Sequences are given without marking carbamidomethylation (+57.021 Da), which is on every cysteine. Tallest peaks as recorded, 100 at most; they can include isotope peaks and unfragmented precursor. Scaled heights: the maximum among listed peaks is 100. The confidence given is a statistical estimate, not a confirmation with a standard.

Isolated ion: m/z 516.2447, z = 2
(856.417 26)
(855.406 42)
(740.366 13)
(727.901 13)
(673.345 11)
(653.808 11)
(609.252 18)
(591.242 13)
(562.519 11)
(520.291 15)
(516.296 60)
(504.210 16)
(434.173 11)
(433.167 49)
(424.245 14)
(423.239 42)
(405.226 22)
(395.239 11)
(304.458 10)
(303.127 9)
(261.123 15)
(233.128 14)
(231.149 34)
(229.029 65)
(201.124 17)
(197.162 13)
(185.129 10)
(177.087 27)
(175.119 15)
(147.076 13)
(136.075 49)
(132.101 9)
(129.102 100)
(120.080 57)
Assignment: KFFPYGDAS
Est. probability: 99%
Modified residues: none
Elemental formula: C50H66N10O14
Theoretical neutral mass: 1030.4760 Da
Precursor mass error: -1.1 ppm
Matched intensity: 45%
Cleavages seen: 3 of 8
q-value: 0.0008
Explained peaks: 120.080 imm. F | 136.075 imm. Y | 423.239 b3 | 855.406 b7 | 177.087 y2 | 856.417 b7 M+1 | 405.226 b3-H2O | 609.252 y6 | 504.210 int PYGDA | 261.123 int PY | 520.291 b4 | 424.245 b3 M+1 | 233.128 int PY-CO | 591.242 y6-H2O | 395.239 a3

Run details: The analysed material came from Homo sapiens. Recorded for this sample: material: frontal cortex; clinical group: Alzheimer's disease. The proteins were cleaved with Lys-N. For these measurements the instrument was Orbitrap Eclipse and fragmentation was done by HCD.